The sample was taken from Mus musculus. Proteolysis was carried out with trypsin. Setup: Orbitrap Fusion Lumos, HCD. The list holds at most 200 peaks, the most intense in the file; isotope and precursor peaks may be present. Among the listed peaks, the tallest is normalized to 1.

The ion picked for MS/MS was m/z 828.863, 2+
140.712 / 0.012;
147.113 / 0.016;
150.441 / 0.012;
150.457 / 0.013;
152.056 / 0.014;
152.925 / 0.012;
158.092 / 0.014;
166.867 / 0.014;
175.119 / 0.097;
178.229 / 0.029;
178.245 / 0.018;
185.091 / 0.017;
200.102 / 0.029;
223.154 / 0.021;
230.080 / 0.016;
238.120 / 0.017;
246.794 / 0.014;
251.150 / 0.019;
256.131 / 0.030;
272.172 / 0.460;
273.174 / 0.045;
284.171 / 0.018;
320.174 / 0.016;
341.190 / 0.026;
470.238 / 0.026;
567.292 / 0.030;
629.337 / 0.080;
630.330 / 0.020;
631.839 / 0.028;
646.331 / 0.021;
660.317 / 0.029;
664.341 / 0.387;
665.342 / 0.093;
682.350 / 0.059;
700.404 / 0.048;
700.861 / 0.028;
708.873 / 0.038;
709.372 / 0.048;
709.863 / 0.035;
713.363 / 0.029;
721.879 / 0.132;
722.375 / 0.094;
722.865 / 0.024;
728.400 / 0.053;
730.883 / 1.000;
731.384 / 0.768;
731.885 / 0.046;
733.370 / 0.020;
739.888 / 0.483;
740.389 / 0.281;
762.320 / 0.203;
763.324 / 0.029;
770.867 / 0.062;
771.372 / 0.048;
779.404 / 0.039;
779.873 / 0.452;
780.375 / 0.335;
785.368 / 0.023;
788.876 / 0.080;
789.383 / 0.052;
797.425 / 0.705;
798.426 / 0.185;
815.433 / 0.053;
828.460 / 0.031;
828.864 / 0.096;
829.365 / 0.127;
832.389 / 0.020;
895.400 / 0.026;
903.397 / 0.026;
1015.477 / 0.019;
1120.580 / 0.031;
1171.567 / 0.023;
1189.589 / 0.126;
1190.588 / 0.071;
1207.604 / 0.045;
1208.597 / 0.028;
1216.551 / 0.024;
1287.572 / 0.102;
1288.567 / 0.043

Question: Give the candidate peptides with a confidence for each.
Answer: AQTTARVS(+79.97)PPES(+79.97)PR (99%)

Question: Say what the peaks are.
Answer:
  797.425 b8-98
  272.172 y2
  779.873 parent-98^2
  664.341 y6-98
  780.375 parent-98^2 isotope
  762.320 y6
  798.426 b8-98 isotope
  829.365 parent^2 isotope
  1287.572 b12-98
  175.119 y1
  828.864 parent^2
  665.342 y6-98 isotope
  629.337 b6
  728.400 b7
  273.174 y2 isotope
  1288.567 b12-98 isotope
  1120.580 b11-98
  567.292 y5-98
  200.102 b2
  763.324 y6 isotope
  895.400 b8
  470.238 y4-98
  341.190 y3-98
  158.092 y1-17